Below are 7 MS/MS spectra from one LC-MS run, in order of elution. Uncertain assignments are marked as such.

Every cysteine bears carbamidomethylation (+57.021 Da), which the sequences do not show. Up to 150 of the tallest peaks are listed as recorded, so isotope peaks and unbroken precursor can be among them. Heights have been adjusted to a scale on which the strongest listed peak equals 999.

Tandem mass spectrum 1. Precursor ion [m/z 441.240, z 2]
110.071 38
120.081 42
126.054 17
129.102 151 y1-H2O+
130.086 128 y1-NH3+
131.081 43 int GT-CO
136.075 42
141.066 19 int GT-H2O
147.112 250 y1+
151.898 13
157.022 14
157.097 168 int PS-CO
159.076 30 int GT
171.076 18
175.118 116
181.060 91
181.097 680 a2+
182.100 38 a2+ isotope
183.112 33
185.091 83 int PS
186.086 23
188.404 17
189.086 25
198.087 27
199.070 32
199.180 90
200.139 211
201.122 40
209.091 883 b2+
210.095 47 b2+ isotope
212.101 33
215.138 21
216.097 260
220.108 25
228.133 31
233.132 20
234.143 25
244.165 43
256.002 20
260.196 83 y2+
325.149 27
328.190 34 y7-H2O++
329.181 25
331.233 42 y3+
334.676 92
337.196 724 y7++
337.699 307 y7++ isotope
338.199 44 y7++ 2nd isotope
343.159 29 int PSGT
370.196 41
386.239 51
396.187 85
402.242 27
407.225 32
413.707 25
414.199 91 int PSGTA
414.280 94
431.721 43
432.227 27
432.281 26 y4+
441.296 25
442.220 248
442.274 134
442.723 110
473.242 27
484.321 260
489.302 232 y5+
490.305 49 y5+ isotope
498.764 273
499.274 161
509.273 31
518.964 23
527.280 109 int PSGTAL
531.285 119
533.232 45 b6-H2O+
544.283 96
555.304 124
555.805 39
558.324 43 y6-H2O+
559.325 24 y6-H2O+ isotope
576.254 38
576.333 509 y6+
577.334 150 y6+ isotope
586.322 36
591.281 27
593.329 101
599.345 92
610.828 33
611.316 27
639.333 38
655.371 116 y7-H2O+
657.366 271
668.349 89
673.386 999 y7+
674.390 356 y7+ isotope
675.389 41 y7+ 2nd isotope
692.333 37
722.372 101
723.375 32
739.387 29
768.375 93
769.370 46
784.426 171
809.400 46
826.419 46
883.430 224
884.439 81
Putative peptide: [-17.0265]-QPPSGTALK (99%)
Elemental formula: C39H64N10O13 | Monoisotopic mass: 880.4654 Da | Protein match: Homeobox protein Hox-D4 (HOXD4, P09016) | Stretches of unproven order: Q1-P2

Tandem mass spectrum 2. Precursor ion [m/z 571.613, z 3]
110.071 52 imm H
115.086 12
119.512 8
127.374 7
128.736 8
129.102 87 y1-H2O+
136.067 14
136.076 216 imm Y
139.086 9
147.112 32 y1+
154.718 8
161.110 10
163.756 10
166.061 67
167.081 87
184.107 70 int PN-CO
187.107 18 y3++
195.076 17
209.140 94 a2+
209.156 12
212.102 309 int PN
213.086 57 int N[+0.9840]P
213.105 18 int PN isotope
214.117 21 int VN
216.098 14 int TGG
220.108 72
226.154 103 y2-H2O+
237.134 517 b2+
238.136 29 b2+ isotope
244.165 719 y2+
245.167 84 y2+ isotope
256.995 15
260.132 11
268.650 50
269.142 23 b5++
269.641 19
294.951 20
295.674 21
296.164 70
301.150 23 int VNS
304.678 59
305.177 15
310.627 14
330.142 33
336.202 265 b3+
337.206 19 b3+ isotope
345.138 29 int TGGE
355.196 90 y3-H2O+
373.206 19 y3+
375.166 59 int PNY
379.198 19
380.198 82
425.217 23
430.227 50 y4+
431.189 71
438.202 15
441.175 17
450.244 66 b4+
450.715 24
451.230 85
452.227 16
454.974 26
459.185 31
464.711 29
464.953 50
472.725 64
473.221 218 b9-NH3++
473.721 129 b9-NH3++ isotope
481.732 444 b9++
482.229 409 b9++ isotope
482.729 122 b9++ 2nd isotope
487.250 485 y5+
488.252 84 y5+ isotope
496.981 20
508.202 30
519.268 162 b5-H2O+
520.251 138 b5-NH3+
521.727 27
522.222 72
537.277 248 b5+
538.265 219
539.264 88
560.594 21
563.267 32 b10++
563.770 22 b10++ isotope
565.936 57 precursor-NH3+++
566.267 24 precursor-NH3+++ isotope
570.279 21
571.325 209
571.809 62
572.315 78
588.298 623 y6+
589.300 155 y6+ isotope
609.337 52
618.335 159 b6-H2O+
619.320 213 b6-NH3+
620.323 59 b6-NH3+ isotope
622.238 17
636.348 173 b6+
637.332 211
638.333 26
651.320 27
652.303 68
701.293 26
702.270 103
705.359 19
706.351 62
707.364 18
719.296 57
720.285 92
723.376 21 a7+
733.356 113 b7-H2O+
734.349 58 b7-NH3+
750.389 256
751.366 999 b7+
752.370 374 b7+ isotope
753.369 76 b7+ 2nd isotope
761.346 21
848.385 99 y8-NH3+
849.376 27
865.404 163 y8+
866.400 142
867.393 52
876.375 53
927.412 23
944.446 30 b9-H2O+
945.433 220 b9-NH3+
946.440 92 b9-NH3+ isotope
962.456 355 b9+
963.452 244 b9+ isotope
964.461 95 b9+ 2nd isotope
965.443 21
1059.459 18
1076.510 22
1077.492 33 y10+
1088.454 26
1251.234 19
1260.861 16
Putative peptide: VHVNSVN[+0.9840]PNYTGGEPK (90%); else VHVNSVNPNYTGGEPK as its M+1 isotope (5%)
Elemental formula: C74H113N21O26 | Monoisotopic mass: 1711.8166 Da | Protein match: Homeobox protein Hox-D4 (HOXD4, P09016) | Stretches of unproven order: V1-H2

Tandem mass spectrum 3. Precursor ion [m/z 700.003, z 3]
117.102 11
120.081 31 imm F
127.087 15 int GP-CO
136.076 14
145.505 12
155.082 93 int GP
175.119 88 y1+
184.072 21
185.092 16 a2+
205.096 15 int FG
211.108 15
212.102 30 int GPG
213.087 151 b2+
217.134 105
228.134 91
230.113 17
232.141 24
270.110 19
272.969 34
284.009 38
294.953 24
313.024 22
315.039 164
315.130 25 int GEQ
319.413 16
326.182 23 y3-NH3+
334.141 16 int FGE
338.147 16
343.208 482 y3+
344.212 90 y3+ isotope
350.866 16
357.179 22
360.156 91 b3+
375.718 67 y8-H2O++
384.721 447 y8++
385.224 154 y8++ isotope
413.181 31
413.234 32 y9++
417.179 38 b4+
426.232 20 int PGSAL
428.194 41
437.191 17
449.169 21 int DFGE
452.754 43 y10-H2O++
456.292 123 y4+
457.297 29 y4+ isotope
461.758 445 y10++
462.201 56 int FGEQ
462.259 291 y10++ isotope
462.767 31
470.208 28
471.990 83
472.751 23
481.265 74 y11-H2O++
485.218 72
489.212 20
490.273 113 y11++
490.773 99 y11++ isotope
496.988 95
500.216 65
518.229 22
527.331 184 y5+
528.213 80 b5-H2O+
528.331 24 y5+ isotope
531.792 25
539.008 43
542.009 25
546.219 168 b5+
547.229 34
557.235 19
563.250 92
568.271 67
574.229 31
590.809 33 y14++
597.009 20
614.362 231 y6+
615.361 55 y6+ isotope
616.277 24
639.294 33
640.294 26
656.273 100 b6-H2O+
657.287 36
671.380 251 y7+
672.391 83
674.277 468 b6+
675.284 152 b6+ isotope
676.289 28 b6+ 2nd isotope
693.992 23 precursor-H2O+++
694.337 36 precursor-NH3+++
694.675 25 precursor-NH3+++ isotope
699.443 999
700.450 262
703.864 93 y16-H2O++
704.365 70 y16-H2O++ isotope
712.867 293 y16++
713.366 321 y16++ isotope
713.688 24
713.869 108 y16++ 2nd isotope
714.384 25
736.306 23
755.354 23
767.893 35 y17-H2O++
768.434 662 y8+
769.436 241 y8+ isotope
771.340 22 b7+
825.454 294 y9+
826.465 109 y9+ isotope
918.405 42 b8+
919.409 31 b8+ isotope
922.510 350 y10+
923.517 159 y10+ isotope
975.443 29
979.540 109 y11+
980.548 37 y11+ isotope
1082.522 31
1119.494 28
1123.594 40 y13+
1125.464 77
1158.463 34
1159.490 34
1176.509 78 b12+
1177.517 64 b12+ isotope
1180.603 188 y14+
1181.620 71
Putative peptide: PDFGEQPFGGSGPGPGSALPAR (99%)
Elemental formula: C93H136N26O30 | Monoisotopic mass: 2096.9916 Da | Protein match: Homeobox protein Hox-D4 (HOXD4, P09016) | Stretches of unproven order: P1-D2, G10-S11, P20-A21

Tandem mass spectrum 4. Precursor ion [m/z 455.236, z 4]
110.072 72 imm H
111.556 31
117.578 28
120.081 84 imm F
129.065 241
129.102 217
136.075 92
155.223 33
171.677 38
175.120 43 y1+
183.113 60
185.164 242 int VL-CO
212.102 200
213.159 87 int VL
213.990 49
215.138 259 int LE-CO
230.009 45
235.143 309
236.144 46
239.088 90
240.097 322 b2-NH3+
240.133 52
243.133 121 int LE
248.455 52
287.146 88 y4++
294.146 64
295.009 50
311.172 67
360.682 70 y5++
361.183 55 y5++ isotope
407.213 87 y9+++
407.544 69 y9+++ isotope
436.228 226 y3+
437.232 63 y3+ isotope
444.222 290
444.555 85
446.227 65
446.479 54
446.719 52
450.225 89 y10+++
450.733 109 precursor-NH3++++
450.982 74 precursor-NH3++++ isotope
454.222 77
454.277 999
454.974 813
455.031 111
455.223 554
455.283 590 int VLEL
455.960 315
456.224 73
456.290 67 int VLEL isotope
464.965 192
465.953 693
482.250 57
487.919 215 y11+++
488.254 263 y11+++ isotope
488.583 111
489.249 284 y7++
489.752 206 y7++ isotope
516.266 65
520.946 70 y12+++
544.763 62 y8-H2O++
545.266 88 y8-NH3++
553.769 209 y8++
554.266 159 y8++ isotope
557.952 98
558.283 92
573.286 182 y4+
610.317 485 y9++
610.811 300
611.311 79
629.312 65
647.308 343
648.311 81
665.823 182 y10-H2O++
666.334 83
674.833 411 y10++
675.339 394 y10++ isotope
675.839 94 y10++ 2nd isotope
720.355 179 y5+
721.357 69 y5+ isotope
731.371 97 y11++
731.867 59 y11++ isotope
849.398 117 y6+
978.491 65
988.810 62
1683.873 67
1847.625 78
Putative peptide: QQVLELEKEFHFNR as its M+1 isotope (40%); else QQ[+0.9840]VLELEKEFHFNR (25%); else Q[+0.9840]QVLELEKEFHFNR (25%)

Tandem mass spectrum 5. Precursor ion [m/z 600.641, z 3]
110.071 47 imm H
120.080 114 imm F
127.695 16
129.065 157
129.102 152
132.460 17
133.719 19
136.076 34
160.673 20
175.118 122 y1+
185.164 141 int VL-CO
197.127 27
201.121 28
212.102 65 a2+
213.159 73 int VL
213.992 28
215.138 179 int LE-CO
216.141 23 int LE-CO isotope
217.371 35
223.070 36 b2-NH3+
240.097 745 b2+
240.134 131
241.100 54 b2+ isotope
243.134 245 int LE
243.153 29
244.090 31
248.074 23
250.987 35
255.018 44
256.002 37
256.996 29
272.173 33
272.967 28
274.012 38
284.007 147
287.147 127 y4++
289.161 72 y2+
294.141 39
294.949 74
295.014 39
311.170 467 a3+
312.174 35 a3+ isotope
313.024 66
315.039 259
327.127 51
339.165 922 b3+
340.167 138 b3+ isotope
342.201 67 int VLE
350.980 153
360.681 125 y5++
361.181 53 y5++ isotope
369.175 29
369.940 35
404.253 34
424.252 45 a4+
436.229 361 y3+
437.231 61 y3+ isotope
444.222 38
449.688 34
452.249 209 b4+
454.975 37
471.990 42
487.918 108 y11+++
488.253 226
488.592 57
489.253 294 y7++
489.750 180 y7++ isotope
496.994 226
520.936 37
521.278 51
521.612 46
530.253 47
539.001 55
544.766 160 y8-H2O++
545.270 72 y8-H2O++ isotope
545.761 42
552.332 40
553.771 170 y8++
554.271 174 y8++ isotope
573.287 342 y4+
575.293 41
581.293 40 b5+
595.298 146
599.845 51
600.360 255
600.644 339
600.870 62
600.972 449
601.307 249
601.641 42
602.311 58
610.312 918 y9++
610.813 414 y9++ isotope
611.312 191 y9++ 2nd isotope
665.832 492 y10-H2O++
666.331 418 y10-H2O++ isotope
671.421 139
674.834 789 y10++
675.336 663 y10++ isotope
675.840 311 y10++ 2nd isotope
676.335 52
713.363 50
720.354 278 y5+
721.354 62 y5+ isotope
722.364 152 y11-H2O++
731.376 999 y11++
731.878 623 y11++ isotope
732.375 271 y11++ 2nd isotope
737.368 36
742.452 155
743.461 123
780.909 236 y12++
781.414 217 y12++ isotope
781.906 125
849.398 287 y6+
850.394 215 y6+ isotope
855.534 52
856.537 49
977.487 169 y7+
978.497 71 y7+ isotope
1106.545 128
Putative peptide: [-17.0265]-QQVLELEKEFHFNR (99%)
Elemental formula: C82H122N22O24 | Monoisotopic mass: 1798.9002 Da | Stretches of unproven order: Q1-Q2

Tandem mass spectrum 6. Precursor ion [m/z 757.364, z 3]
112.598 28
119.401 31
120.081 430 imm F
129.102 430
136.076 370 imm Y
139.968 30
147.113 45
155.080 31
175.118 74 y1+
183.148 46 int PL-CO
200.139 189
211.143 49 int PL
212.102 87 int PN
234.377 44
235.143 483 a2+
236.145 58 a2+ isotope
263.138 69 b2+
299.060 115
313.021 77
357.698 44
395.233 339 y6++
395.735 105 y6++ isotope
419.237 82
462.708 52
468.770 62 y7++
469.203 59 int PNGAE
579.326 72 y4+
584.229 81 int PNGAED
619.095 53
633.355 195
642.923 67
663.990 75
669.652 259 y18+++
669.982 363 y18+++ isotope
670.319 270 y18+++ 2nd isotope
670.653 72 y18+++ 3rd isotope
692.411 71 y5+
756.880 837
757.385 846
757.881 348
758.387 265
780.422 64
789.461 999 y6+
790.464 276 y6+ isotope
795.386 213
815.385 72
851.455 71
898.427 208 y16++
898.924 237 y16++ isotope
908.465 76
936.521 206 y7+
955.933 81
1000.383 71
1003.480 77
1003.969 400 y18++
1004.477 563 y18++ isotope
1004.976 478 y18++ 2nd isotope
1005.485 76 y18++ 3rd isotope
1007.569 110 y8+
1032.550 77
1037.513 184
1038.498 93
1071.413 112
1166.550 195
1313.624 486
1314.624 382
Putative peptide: VYPNGAEDESAEAFPLEFKR as its M+1 isotope (85%); else none of these (15%)
Elemental formula: C102H149N25O34 | Monoisotopic mass: 2268.0699 Da | Protein match: Pro-opiomelanocortin (POMC, P01189) | Stretches of unproven order: V1-Y2, P3-N4, G5-E12, E17-K19

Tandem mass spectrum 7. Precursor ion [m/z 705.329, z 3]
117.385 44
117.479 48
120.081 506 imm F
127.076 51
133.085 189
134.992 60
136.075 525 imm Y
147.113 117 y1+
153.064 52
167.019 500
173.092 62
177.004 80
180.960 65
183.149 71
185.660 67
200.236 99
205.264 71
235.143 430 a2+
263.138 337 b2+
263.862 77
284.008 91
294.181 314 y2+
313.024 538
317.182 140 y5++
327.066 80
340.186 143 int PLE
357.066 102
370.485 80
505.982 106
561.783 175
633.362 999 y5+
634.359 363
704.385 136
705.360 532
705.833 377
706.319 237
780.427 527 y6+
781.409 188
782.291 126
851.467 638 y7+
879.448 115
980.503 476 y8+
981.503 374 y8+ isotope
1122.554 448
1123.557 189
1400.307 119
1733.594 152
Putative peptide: VYPNGAEDESAEAFPLEFK as its M+1 isotope (75%); else VYPN[+0.9840]GAEDESAEAFPLEFK (15%)
The 1 Da shift has two readings: isotope or deamidation.
Protein match: Pro-opiomelanocortin (POMC, P01189)

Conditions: Sample organism: Homo sapiens. Digestion protease: trypsin. Fragmentation was carried out by HCD.